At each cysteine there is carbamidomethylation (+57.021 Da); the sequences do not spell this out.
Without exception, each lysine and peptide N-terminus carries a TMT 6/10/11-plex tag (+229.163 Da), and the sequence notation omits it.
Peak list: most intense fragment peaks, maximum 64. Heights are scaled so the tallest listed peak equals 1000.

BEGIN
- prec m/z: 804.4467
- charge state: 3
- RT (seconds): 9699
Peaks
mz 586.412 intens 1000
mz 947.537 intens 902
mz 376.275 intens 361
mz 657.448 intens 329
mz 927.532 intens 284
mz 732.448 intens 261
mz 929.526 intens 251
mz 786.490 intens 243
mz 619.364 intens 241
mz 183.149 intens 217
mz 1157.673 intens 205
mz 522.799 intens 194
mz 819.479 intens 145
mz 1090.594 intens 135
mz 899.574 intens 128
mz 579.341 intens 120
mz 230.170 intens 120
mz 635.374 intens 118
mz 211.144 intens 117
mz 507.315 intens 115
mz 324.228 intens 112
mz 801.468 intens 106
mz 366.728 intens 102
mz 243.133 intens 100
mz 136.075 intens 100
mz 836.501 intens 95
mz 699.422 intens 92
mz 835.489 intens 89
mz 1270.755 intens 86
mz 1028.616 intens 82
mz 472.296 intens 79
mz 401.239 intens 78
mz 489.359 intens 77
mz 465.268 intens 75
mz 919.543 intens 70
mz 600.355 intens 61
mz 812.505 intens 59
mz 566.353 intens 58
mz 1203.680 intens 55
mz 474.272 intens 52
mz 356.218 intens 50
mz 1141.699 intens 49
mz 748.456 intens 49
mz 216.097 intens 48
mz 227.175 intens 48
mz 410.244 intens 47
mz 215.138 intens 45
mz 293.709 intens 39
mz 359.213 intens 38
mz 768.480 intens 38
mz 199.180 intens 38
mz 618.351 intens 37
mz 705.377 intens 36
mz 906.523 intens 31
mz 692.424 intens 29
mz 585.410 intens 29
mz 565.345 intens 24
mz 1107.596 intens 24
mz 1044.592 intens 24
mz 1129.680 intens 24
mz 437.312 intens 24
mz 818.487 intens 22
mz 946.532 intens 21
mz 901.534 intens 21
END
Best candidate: LQEVLDYLTNSASLQMK
Est. probability: 0.98
Runners-up: none found
Modified residues: only the fixed ones
Elemental formula: C101[13C]8H181N23[15N]2O33S
Calculated mass: 2410.3183 Da
Error: -0.0 ppm
Bond coverage: 13 of 16
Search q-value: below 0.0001
Protein's organism: Felis catus
Precursor neutral mass: 2410.318 Da
Matched peaks: 136.08 is immonium Y, 230.17 is whole tag, 376.28 is y1, 507.32 is y2, 600.36 is b3, 618.35 is y3-NH3, 635.37 is y3, 699.42 is b4, 748.46 is y4, 812.51 is b5, 835.49 is y5, 906.52 is y6, 927.53 is b6, 1090.59 is b7, 1107.60 is y8, 1203.68 is b8
Looks chimeric with: EIFLSQPILLELEAPLK (3+), giving 472.30 is b2, 489.36 is y2, 586.41 is y3, 619.36 is b3, 657.45 is y4, 732.45 is b4, 786.49 is y5, 819.48 is b5, 899.57 is y6, 947.54 is b6, 1028.62 is y7, 1044.59 is b7, 1141.70 is y8, 1157.67 is b8, 1270.76 is b9

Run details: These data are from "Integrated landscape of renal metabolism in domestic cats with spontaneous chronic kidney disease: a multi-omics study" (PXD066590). organism=Felis catus. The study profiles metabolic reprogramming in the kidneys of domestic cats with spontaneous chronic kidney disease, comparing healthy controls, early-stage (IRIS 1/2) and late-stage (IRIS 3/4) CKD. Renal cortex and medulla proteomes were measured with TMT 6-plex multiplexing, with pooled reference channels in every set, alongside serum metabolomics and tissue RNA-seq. Conditions of this sample: material: kidney medulla. Protease: trypsin. For these measurements the instrument was Orbitrap Fusion Lumos.